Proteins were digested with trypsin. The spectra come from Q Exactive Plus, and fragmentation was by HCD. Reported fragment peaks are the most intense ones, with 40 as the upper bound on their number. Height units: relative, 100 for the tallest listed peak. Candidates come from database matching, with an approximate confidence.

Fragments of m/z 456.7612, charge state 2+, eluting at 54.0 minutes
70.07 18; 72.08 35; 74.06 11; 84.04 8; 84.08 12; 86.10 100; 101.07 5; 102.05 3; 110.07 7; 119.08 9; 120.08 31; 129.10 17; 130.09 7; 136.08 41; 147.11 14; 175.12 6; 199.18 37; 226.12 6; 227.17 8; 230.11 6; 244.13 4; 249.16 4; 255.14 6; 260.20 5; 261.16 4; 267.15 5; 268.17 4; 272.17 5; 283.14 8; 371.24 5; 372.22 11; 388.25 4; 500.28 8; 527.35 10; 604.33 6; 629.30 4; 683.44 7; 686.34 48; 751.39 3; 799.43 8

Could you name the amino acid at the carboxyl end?
Arginine [R].

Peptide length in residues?
Residue count: 8.

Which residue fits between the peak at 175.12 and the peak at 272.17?
Taking the difference yields 97.05, in agreement with proline (P), residue mass 97.05.

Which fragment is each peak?
70.07 imm P, 72.08 imm V, 84.04 imm E-H2O, 86.10 imm L/I, 102.05 imm E, 175.12 y1, 199.18 a2, 227.17 b2, 255.14 y2-NH3, 272.17 y2, 371.24 y3, 500.28 y4, 686.34 y6, 799.43 y7

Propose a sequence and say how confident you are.
LLGEEVPR
ID confidence: very high

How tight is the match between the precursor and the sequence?
The deviation from the calculated m/z of 456.7611 is +0.2 ppm.

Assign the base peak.
m/z 86.10 is imm L/I: the immonium ion of leucine or isoleucine.

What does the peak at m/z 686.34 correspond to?
The peak at m/z 686.34 is assigned to y6, which represents the last 6 residues (GEEVPR), charge 1+.